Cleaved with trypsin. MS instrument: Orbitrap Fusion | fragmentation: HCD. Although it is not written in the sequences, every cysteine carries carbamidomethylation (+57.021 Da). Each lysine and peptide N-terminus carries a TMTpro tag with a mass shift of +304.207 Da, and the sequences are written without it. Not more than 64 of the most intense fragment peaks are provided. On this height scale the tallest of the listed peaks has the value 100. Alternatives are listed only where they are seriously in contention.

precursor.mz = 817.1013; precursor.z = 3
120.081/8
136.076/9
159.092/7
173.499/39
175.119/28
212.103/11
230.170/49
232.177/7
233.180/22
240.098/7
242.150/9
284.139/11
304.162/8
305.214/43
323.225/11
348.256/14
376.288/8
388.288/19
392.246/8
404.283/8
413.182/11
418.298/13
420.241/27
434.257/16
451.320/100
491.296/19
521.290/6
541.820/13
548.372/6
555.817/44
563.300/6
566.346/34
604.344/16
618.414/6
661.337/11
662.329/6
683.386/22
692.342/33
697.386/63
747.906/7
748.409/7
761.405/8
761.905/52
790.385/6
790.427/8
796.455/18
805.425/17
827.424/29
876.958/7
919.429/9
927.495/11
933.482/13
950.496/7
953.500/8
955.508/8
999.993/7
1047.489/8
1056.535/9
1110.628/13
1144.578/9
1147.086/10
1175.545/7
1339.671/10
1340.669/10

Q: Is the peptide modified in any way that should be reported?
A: None to report.

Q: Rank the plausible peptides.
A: DKEEPWEMVMDK
Certainty: 99%
Next best: none

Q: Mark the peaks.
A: {"159.092": "imm(W)", "284.139": "internal-PW", "305.214": "intact tag", "392.246": "a1", "413.182": "internal-EPW", "420.241": "b1", "451.320": "y1", "491.296": "b3^2", "555.817": "b4^2", "566.346": "y2", "604.344": "b5^2", "661.337": "y8-H2O^2", "697.386": "y3", "761.905": "b7^2", "796.455": "y4", "827.424": "b8^2", "876.958": "b9^2", "927.495": "y5", "933.482": "b10-H2O^2", "999.993": "b11^2", "1056.535": "y6", "1110.628": "b4", "1339.671": "y8", "1340.669": "y8 isotope"}

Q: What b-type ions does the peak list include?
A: b1, b3, b4, b5, b7, b8, b9 and b11.